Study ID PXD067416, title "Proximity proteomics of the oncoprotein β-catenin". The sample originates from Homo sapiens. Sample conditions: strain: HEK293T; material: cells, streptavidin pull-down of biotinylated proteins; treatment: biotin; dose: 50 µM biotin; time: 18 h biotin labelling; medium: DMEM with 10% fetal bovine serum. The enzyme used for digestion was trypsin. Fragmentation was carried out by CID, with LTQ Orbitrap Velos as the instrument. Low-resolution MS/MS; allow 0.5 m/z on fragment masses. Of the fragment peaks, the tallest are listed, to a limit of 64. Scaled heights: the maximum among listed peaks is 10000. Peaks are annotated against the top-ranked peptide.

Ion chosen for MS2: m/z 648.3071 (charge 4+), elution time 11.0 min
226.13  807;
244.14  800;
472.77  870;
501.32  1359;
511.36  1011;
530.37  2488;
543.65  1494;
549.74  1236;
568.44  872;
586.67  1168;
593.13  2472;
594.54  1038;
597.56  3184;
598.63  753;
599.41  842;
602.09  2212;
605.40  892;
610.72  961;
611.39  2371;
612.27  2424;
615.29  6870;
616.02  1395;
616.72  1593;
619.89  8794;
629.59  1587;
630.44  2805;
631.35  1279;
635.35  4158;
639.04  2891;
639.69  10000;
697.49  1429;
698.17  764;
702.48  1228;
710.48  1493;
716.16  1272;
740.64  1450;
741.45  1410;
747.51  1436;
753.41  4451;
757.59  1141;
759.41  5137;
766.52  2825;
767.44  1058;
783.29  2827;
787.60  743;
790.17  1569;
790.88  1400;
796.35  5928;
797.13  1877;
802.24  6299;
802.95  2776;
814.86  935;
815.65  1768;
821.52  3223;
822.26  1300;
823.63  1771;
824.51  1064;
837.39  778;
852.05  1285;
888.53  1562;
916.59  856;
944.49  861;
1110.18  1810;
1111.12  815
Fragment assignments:
226.13: b_3-H2O
244.14: b_3
586.67: b_15++
630.44: b_16++
759.41: y_7
783.29: y_27+++
802.24: b_20++
916.59: b_23++
944.49: b_11
Matches:
1) ATATVPDSSGGGGGGSGASQTGAANTRAAR: probable, 90%
Modified residues: none; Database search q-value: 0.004; Species: Homo sapiens; Measured neutral mass: 2589.199 Da; Residues whose order the peaks leave open: A1-A3, T4-G11, G17-Q20, T21-A23, A24-R30